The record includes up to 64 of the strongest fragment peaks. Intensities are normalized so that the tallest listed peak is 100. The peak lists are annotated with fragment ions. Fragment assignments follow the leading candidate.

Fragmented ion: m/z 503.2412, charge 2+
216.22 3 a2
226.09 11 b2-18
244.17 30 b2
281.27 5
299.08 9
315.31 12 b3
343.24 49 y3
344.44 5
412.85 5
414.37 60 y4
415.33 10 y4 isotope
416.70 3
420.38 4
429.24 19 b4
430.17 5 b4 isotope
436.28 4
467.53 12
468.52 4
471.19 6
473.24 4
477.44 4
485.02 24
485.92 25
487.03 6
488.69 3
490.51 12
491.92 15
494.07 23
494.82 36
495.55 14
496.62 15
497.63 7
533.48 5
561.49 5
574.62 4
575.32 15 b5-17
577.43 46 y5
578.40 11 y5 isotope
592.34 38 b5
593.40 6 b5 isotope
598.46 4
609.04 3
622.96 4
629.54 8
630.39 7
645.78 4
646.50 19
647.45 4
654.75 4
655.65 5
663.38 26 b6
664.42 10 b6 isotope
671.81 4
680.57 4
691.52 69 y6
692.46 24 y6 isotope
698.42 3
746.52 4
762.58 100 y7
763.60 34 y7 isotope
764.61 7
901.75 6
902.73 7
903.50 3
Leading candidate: NEANYAPAR, 99%
Elemental formula: C42H64N14O15; Monoisotopic mass: 1004.4676 Da; Precursor mass error: +0.3 ppm; Bonds covered: 5 of 8; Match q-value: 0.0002; Observed mass: 1004.468 Da; Stretches of unproven order: N1-E2, P7-R9

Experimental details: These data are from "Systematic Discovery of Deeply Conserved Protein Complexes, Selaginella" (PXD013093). This sample is of Selaginella moellendorffii origin. The sample: run type: fraction series; material: green tissue; extract: native protein extract, size exclusion chromatography; fraction: SEC fraction 03. Cleaved with trypsin. These spectra were measured on Orbitrap Fusion Lumos. Expect fragment mass errors of up to 0.5 m/z.